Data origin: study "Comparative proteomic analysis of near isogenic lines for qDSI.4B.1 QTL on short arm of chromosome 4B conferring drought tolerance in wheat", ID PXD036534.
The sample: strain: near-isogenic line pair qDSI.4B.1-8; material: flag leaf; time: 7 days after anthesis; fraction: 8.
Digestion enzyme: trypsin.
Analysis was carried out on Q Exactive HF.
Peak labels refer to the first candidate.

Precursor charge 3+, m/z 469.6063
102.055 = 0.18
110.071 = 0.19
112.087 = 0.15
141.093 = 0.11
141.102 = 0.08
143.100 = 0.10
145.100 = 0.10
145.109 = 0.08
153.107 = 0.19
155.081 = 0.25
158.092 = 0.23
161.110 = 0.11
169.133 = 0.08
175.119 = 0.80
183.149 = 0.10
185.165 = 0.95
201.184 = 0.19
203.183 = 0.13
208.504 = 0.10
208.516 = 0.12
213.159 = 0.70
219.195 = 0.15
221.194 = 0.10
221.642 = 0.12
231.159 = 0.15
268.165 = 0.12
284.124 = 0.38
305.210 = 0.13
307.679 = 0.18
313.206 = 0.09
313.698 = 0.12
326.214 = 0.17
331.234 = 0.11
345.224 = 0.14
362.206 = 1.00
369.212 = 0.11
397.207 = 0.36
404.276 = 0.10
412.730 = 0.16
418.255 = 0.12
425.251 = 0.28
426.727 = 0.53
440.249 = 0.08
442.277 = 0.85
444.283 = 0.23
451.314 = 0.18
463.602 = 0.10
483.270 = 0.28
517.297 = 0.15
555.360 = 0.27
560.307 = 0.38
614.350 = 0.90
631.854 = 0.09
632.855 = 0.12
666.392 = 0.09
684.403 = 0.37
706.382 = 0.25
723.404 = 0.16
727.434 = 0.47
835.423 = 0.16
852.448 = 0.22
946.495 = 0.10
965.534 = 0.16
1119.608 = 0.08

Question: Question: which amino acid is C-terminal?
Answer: Arginine, R.

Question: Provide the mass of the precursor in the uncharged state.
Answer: Using (m/z − 1.00728) × 3, the mass is 1405.797 Da.

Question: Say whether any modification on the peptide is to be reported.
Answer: The answer is yes: an iTRAQ 8-plex tag on the N-terminus.

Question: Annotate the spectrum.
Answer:
175.12 → y(1)
345.22 → y(3)
442.28 → y(4)
221.64 → y(4)(2+)
555.36 → y(5)
684.40 → y(6)
946.50 → y(8)
231.16 → b(1)(2+)
723.40 → b(3)
362.21 → b(3)(2+)
852.45 → b(4)
426.73 → b(4)(2+)
965.53 → b(5)
483.27 → b(5)(2+)
1119.61 → b(7)
560.31 → b(7)(2+)
158.09 → y(1)-NH3
425.25 → y(4)-NH3
666.39 → y(6)-H2O
706.38 → b(3)-NH3
835.42 → b(4)-NH3
463.60 → prec-H2O(3+)
155.08 → internal PG
268.17 → internal LPG
397.21 → internal ELPG
102.06 → imm(E)
112.09 → imm(R-NH3)
305.21 → intact tag

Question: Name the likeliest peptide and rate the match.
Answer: [iTRAQ8plex]-RFDELPGLR
How sure: 99%
Competing matches: none found

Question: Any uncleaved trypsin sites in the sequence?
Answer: 1 in total, after R1.

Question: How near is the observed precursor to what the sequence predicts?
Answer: Theory gives m/z 469.6068; the error is then -1.0 ppm.